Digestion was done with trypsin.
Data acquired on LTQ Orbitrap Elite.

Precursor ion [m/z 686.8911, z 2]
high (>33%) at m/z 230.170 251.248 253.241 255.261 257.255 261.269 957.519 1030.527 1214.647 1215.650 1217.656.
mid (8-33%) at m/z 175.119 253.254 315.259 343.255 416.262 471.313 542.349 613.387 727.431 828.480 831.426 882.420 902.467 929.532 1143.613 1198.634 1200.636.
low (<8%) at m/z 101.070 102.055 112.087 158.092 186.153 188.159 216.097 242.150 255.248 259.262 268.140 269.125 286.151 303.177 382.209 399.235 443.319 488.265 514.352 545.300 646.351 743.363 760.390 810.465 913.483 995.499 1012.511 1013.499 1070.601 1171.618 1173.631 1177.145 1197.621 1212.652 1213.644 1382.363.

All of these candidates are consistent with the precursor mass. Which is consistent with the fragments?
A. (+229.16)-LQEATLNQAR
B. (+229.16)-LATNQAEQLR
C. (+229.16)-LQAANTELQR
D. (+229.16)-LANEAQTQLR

C: (+229.16)-LQAANTELQR. For the b and y ions, the match counts are 6 for A, 7 for B, 17 for C and 5 for D.

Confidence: 99%
Fragment ions: y1 175.119, y2 303.177, y3 416.262, y4 545.300, y5 646.351, y6 760.390, y7 831.426, y8 902.467, y9 1030.527, b1 343.255, b2 471.313, b3 542.349, b4 613.387, b5 727.431, b6 828.480, b7 957.519, b8 1070.601, y1-NH3 158.092, y2-NH3 286.151, y3-NH3 399.235, y6-NH3 743.363, y9-H2O 1012.511, y9-NH3 1013.499, b6-H2O 810.465, a1 315.259, a2 443.319, a3 514.352, imm. Q 101.070, imm. E 102.055, imm. R-NH3 112.087, cleaved tag 230.170